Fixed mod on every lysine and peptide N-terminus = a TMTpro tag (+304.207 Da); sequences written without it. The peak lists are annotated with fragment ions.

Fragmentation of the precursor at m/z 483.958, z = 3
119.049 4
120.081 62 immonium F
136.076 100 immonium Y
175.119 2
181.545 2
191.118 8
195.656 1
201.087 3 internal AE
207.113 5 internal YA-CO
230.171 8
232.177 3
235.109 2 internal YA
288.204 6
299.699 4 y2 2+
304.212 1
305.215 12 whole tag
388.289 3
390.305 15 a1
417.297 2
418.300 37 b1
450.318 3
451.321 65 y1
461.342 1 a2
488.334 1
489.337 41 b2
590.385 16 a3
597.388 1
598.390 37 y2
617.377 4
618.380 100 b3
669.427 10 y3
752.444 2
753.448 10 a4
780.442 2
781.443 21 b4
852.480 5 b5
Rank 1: IAEYAFK
Reliability: 99%
Modified residues: only the fixed ones; Chemical formula: C57[13C]14H110N10[15N]4O17; Theoretical neutral mass: 1448.8524 Da; Intensity explained: 91%; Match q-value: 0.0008; Order not shown by the fragments: none

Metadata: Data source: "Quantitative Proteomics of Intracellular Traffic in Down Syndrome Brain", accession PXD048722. Species: Mus musculus. Sample conditions: strain: Ts65Dn x B6C3F1 offspring; material: cerebral cortex synaptic fraction; extract: Triton-insoluble synaptic fraction. The enzyme used for digestion was trypsin. The experiment used Orbitrap Fusion as its mass spectrometer.